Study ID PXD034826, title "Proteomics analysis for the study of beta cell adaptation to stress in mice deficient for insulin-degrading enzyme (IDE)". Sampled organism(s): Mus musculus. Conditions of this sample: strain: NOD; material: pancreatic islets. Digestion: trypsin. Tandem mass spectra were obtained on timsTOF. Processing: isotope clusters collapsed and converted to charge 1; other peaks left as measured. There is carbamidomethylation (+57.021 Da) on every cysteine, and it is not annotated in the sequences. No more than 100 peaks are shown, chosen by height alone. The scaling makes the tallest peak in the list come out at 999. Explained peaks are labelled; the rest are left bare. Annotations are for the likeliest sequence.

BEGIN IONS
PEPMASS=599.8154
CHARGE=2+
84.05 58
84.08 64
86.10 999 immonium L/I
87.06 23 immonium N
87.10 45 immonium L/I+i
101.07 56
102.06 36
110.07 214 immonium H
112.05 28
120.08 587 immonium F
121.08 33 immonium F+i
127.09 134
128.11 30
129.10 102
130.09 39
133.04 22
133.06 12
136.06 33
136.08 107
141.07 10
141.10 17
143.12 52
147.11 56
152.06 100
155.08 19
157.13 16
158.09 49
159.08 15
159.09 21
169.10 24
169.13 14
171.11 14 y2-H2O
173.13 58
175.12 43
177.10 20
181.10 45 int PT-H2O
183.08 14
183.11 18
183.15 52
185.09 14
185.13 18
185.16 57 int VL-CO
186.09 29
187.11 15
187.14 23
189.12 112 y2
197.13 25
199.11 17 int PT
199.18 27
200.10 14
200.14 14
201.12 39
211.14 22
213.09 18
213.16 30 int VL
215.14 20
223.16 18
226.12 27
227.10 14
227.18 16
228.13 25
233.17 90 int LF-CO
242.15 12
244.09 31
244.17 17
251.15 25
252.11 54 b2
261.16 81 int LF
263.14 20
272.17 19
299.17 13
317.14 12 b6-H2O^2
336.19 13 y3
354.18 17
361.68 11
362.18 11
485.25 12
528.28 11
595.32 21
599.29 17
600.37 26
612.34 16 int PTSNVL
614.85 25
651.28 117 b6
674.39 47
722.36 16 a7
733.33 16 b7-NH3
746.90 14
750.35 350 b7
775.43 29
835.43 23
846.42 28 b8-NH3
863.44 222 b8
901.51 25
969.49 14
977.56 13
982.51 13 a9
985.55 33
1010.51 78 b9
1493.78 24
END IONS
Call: HNPTSNVLFLG
Match probability: 95%
Theoretical neutral mass: 1197.6142 Da; Share of listed intensity explained: 60%; Bond coverage: 5 of 10; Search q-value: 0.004; Species: Mus musculus; Precursor neutral mass: 1197.616 Da; Residues whose order the peaks leave open: H1-N2, P3-N6, L10-G11